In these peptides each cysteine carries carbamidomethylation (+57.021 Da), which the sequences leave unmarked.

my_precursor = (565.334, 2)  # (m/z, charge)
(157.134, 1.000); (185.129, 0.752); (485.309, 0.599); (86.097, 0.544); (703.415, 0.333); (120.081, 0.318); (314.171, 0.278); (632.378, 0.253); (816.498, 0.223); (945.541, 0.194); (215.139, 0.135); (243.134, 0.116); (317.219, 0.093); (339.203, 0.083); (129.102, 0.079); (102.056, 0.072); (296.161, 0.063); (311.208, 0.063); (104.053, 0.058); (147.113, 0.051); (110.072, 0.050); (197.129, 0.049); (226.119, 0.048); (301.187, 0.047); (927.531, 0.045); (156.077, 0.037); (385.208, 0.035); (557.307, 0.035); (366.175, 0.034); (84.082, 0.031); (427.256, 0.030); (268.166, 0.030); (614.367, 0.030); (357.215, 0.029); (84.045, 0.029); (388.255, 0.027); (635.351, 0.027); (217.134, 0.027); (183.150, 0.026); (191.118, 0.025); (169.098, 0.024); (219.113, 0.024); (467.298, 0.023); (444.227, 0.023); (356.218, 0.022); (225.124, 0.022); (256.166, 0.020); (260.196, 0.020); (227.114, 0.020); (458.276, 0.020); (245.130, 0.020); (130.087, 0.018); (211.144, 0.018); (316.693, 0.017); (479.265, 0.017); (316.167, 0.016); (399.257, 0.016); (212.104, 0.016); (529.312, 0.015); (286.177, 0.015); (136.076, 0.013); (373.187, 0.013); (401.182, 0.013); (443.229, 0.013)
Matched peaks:
147.11	y1 +K
260.20	y2 +L
317.22	y3 +G
388.26	y4 +A
485.31	y5 +P
632.38	y6 +F
316.69	y6^2
703.42	y7 +A
816.50	y8 +L
945.54	y9 +E
185.13	b2 +AL
314.17	b3 +E
427.26	b4 +L
129.10	y1-18
130.09	y1-17
927.53	y9-18
296.16	b3-18
157.13	a2
286.18	a3
169.10	internal PA
191.12	internal AF-28
215.14	internal LE-28
217.13	internal FP-28
219.11	internal AF
225.12	internal LE-18
226.12	internal PAG
243.13	internal LE
245.13	internal FP
316.17	internal AFP
339.20	internal PAGL
356.22	internal LEL
373.19	internal FPAG
84.05	immonium E-18
84.08	immonium K-17
86.10	immonium L/I
102.06	immonium E
120.08	immonium F
Top candidate: ALELAFPAGLK
ID confidence: secure
Calculated mass: 1128.6543 Da; Bond coverage: 9 of 10; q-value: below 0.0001; Protein: Probable cytosol aminopeptidase (pepA, A1B0H0); Measured neutral mass: 1128.653 Da

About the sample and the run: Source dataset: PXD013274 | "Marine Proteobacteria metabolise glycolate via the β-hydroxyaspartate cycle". The sample derives from Paracoccus denitrificans PD1222. The study asks how marine Proteobacteria assimilate glyoxylate derived from glycolate, and proposes the β-hydroxyaspartate cycle. The proteome of Paracoccus denitrificans grown on glycolate was compared with growth on succinate, with four replicate cultures per carbon source. The sample: strain: PD1222; material: cells; time: mid-exponential phase; extract: SDS lysate, tryptic peptides (SP3). Peptides were produced with trypsin as the protease. Instrument of acquisition: Q Exactive.